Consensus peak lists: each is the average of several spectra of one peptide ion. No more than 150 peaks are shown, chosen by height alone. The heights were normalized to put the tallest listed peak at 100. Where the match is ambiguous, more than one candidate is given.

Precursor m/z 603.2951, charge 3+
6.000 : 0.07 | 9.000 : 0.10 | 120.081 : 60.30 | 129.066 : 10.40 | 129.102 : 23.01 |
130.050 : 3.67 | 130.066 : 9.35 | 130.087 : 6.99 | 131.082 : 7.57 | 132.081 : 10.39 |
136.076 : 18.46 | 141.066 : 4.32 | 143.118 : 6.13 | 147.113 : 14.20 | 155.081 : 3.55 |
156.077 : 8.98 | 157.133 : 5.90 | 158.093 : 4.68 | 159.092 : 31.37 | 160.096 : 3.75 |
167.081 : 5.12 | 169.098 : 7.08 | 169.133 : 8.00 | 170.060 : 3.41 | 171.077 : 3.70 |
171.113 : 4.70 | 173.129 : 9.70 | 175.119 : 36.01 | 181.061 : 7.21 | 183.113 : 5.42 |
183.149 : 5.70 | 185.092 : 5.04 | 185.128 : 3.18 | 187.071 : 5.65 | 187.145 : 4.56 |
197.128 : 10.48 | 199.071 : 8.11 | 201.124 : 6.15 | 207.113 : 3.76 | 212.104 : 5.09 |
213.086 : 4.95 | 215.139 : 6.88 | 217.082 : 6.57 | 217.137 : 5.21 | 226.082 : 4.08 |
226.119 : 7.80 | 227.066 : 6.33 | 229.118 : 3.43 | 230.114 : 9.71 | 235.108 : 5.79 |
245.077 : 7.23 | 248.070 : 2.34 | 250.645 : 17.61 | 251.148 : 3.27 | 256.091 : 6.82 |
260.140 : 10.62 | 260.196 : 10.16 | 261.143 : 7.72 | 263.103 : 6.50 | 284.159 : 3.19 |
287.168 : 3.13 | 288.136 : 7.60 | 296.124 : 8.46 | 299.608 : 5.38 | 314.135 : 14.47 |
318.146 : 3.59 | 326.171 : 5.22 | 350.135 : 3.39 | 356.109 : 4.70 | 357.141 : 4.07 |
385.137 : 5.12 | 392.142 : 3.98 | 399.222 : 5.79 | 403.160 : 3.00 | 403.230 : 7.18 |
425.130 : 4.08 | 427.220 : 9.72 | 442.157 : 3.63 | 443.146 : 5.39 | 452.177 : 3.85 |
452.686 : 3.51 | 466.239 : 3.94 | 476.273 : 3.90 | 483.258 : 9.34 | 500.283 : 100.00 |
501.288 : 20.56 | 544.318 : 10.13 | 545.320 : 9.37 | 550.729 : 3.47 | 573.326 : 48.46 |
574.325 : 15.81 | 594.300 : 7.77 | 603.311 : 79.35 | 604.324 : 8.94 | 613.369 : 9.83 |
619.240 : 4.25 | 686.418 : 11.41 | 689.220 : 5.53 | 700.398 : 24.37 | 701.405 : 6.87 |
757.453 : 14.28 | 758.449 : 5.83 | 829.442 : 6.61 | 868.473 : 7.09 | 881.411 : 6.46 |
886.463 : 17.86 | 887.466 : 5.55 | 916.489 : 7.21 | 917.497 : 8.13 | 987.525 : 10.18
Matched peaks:
y1	175.119
y3	403.230
y4	500.283
y4²⁺	250.645
y5	613.369
y6	700.398
y7	829.442
y8	886.463
y1-NH3	158.093
y4-NH3	483.258
b2-H2O	141.066
b3-H2O	288.136
b4-H2O	403.160
b6-H2O	619.240
a2	131.082
PVE internal	326.171
SFD internal	350.135
FDE internal	392.142
ESIP internal	427.220
imm(F)	120.081
y4²⁺ iso1	251.148
y4 iso1	501.288
y6 iso1	701.405
y8 iso1	887.466
Plausible peptides: {"ASFDESALTGESIPVER": "high"}
Molecular formula: C77H122N20O30
Intensity explained: 34%
Backbone bonds with an ion: 7 of 16
Protein match: Zinc/cadmium/lead-transporting P-type ATPase (zntA, P37617)
Protein's organism: Escherichia coli

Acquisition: Species sampled: Escherichia coli. For these spectra the fragmentation method was HCD.